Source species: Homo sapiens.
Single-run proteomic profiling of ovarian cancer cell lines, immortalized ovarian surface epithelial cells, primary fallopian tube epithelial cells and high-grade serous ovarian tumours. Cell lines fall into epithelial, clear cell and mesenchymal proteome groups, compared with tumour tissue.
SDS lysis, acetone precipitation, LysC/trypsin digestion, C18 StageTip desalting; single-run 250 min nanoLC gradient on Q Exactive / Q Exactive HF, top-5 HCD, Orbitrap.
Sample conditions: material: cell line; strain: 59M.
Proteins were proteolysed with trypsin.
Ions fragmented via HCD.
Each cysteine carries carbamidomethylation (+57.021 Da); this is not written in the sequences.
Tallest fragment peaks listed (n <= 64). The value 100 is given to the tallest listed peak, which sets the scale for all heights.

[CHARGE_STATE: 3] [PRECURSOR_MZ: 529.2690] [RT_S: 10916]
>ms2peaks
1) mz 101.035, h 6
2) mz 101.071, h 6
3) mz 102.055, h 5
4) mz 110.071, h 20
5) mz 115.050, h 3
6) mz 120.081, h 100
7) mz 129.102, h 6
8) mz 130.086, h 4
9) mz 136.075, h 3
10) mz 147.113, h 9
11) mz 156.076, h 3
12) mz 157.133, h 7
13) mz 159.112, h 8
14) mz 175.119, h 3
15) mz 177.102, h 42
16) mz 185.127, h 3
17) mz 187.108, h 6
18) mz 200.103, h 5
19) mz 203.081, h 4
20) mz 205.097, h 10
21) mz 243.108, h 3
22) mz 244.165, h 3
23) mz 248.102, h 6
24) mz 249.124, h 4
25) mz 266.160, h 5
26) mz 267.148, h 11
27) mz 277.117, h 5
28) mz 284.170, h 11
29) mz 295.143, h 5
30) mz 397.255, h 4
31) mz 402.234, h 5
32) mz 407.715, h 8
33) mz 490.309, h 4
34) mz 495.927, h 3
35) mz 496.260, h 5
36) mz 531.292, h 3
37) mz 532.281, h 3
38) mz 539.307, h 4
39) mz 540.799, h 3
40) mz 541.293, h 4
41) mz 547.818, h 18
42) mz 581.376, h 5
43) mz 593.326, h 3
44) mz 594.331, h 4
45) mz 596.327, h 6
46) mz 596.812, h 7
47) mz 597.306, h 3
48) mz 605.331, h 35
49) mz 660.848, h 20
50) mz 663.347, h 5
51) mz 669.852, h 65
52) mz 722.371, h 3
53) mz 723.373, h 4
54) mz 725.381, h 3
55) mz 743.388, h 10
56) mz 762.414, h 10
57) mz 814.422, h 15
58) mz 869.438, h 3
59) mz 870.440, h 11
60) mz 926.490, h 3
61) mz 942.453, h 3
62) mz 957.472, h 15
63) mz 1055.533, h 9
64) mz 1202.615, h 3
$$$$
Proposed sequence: [Carbamyl]-GFEDDRIEALLHK - very high
Modifications: carbamylation on the N-terminus
Molecular formula: C69H108N20O23
Calculated mass: 1584.7896 Da
Bonds covered: 9 of 12
Protein match: Presequence protease, mitochondrial (PITRM1, Q5JRX3)
Protein positions: 419-431
Species: Homo sapiens
Stretches of unproven order: R6-E8, A9-L10
Ion assignments: 101.035 b1, 102.055 Imm-E, 110.071 Imm-H, 120.081 Imm-F, 129.102 y1-H2O, 130.086 y1-NH3, 147.113 y1, 157.133 internal AL-CO, 185.127 internal AL, 248.102 b2, 249.124 internal FE-CO, 266.160 y2-H2O, 267.148 y2-NH3, 277.117 internal FE, 284.170 y2, 397.255 y3, 490.309 y8^2+, 495.927 y12^3+, 496.260 y12^3+ iso1, 539.307 y9-NH3^2+, 547.818 y9^2+, 581.376 y5, 596.327 y10-H2O^2+, 605.331 y10^2+, 660.848 y11-H2O^2+, 669.852 y11^2+, 743.388 y12^2+